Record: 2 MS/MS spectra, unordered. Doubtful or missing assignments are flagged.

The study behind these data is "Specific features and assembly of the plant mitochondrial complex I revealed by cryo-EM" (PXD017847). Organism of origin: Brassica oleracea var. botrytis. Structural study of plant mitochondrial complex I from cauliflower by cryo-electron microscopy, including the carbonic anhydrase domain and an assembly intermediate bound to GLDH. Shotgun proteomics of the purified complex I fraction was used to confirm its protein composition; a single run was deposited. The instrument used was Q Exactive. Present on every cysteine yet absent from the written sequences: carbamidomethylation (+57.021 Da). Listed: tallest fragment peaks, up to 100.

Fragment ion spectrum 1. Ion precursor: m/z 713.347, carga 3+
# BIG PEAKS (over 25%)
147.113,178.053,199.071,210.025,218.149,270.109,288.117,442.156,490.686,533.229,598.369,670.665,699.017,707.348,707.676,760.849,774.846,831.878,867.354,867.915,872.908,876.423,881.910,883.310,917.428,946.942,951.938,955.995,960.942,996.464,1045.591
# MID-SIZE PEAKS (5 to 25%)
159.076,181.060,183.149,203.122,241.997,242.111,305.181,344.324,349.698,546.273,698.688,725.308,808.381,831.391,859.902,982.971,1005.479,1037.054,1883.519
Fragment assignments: -
Possible sequences: no peptide assigned

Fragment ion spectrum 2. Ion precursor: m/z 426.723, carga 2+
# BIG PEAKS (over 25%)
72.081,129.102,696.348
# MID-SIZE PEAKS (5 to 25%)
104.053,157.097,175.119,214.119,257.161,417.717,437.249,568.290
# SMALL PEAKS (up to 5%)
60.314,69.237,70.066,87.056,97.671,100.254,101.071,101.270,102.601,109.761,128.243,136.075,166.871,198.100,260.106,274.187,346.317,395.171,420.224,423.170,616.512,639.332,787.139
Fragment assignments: 72.081 = imm(V); 175.119 = y1; 257.161 = y2-NH3; 274.187 = y2; 417.717 = prec-H2O++; 423.170 = internal AGIT[Phospho]; 568.290 = y4; 696.348 = y6
Possible sequences:
1) RAGIT[Phospho]VR - 99%
Backbone bonds with an ion: 4 of 6